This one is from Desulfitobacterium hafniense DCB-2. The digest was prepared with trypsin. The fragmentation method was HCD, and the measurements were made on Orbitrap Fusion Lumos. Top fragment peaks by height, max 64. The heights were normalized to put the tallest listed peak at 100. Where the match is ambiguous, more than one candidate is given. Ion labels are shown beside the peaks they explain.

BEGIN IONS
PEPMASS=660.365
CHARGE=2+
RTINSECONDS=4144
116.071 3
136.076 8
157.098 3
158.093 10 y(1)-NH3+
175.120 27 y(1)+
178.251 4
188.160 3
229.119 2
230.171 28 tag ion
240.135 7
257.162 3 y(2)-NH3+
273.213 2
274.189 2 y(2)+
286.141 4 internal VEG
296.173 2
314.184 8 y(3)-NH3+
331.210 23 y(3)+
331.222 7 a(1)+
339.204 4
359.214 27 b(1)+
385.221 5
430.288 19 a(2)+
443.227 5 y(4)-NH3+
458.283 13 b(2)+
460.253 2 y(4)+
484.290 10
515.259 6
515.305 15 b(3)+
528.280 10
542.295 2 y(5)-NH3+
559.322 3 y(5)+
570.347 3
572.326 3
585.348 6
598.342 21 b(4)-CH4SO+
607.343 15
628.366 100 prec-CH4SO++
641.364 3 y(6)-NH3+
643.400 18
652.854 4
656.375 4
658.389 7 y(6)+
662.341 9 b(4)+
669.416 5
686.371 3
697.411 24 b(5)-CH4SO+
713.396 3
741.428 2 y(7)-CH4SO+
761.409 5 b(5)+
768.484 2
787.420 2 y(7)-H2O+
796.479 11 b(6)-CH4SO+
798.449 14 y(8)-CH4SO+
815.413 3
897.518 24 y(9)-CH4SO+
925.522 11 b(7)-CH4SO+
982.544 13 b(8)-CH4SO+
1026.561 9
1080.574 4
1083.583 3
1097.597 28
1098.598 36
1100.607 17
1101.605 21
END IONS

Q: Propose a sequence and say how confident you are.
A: (tmt)-EVGM(ox)VVEGVR
ID confidence: very high, 99%
Not ruled out: none in contention

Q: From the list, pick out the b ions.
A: b1, b2, b3, b4 and b5.